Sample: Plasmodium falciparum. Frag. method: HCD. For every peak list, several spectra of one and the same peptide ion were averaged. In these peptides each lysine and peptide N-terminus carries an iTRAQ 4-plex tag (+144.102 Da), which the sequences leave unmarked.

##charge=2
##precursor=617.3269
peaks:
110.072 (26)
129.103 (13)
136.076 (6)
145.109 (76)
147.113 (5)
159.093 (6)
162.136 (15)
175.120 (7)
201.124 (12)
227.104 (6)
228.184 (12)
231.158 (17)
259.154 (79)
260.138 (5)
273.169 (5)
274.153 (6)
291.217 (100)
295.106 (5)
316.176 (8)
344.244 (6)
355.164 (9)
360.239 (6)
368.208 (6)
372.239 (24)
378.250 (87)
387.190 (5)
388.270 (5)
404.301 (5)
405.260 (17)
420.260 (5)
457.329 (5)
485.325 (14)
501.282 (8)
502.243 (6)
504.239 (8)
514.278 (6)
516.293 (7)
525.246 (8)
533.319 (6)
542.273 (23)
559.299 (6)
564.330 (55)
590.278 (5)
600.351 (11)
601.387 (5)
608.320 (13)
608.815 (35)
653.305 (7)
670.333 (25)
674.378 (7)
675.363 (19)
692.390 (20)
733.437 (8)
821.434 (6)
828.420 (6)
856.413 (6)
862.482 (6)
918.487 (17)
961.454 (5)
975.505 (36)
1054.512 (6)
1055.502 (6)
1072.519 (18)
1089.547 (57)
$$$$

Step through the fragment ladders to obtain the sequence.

The neutral mass of the precursor (m/z 617.3269, 2+) is 1232.639 Da.

Take water plus a proton (19.018) as the start and read the y series from the C-terminus:
y1 291.217: +272.199 = K(+144.10)
y2 378.250: +87.033 = S
y3 564.330: +186.080 = W
y4 692.390: +128.060 = Q
y5 821.434: +129.044 = E
y6 918.487: +97.053 = P
y7 975.505: +57.018 = G
Taking the last y ion from MH+ leaves 258.14 = N with the terminal +144.10

b ions: N-terminus first, starting mass one proton (1.007):
b1 259.154: +258.147 = N with the terminal +144.10
b2 316.176: +57.022 = G
b4 542.273: +226.097 = a gap that could be E + P
b5 670.333: +128.060 = Q
b6 856.413: +186.080 = W
Between the last b ion and the whole peptide (MH+ - H2O): 359.22 = a gap that could be K(+144.10) + S

Peptide match NGPEQWSK; calc. mass 1232.639 Da.

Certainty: 99%
Fragment ions: 145.109 [intact tag], 159.093 [immonium W], 227.104 [internal PE], 231.158 [a1], 259.154 [b1], 291.217 [y1], 316.176 [b2], 355.164 [internal PEQ], 360.239 [y2-H2O], 378.250 [y2], 514.278 [a4], 525.246 [b4-NH3], 542.273 [b4], 564.330 [y3], 608.320 [prec-H2O 2+], 608.815 [prec-NH3 2+], 653.305 [b5-NH3], 670.333 [b5], 674.378 [y4-H2O], 675.363 [y4-NH3], 692.390 [y4], 821.434 [y5], 828.420 [a6], 856.413 [b6], 918.487 [y6], 975.505 [y7]